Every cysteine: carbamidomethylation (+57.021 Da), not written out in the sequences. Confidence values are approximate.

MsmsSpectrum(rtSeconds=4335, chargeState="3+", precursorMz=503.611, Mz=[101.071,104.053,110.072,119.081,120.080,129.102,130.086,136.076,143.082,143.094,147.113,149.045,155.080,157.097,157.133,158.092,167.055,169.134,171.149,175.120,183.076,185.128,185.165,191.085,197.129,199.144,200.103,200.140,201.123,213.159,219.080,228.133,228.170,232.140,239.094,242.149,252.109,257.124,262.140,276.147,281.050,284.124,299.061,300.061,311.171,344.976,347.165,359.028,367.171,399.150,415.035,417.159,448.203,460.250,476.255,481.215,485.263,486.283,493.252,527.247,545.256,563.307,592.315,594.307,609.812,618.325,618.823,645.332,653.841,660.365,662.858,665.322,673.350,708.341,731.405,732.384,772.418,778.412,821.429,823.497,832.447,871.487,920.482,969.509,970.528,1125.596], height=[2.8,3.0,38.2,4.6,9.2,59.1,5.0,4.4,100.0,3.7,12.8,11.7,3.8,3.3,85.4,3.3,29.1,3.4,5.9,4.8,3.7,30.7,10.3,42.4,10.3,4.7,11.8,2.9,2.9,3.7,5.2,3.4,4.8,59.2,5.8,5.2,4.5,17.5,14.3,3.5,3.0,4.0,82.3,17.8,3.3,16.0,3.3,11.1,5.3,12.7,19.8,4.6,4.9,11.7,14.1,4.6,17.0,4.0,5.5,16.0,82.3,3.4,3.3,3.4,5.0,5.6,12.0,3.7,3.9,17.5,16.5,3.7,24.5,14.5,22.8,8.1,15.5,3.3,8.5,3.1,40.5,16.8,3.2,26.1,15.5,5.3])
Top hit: ALAQGVHTASIIDGR (0.99)
PTMs: none | Chemical formula: C64H109N21O21 | Explained intensity: 35% | Backbone bonds with an ion: 10 of 14 | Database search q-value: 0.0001 | Precursor neutral mass: 1507.811 Da
Peaks accounted for:
| m/z | ion |
|---|---|
| 101.07 | imm Q |
| 110.07 | imm H |
| 157.13 | a2 |
| 158.09 | y1-NH3 |
| 175.12 | y1 |
| 185.13 | b2 |
| 228.17 | a3 |
| 232.14 | y2 |
| 257.12 | int(AQG) |
| 347.17 | y3 |
| 460.25 | y4 |
| 476.26 | y9-H2O 2+ |
| 485.26 | y9 2+ |
| 563.31 | y11 2+ |
| 618.33 | y12-H2O 2+ |
| 618.82 | y12-NH3 2+ |
| 653.84 | y13-H2O 2+ |
| 660.37 | y6 |
| 662.86 | y13 2+ |
| 731.41 | y7 |
| 778.41 | b8 |
| 832.45 | y8 |
| 969.51 | y9 |
| 1125.60 | y11 |

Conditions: The digestion used trypsin. The peptides were measured on Q Exactive.